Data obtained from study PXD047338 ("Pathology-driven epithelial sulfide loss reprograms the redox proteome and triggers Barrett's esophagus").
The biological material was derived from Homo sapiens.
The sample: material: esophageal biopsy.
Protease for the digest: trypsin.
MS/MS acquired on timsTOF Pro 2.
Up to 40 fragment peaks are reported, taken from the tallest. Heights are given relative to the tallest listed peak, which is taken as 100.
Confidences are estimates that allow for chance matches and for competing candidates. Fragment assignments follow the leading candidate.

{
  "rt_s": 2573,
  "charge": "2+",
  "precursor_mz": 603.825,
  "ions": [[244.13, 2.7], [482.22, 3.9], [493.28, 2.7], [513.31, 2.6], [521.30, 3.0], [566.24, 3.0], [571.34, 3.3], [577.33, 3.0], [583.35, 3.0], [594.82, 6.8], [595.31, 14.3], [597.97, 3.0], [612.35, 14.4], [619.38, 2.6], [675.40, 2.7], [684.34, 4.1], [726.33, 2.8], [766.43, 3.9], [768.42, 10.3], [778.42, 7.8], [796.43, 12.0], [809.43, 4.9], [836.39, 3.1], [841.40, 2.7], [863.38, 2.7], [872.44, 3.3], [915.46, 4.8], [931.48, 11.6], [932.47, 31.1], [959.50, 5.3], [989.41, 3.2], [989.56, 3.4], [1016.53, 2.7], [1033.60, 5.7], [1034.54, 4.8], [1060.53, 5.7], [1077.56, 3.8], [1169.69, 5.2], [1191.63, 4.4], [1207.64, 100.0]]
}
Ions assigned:
* 594.82 = precursor-H2O++
* 595.31 = y5+
* 612.35 = b6+
* 778.42 = b8-H2O+
* 796.43 = b8+
* 959.50 = b9+
* 1060.53 = b10+
Possible peptides:
1. GRDLGLPSYTK	highly likely, 90%
PTMs: none
Formula: C53H87N15O17
Theoretical neutral mass: 1205.6404 Da
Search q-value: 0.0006
Measured neutral mass: 1205.635 Da
Order taken from the database: G1-L6, P7-S8